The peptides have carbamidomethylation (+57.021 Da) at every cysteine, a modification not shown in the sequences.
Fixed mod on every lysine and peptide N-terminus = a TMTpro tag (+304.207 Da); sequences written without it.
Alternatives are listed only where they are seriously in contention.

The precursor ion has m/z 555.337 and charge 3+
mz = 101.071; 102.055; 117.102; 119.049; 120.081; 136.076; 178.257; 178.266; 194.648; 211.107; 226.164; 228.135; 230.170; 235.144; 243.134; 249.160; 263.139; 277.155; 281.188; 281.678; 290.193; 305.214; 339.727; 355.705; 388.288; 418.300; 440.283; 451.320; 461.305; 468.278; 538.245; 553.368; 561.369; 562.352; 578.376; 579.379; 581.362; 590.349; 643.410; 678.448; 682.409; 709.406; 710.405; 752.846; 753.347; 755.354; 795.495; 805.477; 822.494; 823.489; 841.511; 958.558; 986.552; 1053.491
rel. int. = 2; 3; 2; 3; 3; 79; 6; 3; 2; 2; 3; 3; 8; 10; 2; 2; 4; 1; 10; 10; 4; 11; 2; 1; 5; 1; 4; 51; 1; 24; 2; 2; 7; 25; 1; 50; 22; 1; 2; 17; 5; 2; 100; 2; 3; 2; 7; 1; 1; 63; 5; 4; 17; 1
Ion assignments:
mz,ion
451.320,y1 +K
226.164,y1++
579.379,y2 +Q
290.193,y2++
678.448,y3 +V
339.727,y3++
841.511,y4 +Y
468.278,b1 +Y
581.362,b2 +I
710.405,b3 +E
823.489,b4 +I
986.552,b5 +Y
561.369,y2-H2O
562.352,y2-NH3
281.678,y2-NH3++
590.349,y7-NH3++
805.477,b4-H2O
440.283,a1
553.368,a2
682.409,a3
795.495,a4
958.558,a5
228.135,int VQ
235.144,int YV-CO
243.134,int IE
249.160,int IY-CO
263.139,int YV
277.155,int IY
101.071,imm Q
102.055,imm E
136.076,imm Y
305.214,whole tag
Matches:
- YIEIYVQK: 99%
Elemental formula: C67[13C]14H128N12[15N]4O20 | Explained intensity: 90% | Bond coverage: 7 of 7 | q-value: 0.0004 | Order not fixed by the main ion series: none

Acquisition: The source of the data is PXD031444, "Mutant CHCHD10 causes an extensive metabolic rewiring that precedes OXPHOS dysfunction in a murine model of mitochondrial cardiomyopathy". Sample species: Mus musculus. Sample details: material: heart. Proteolysis was carried out with trypsin. Measured on Orbitrap Fusion Lumos (HCD).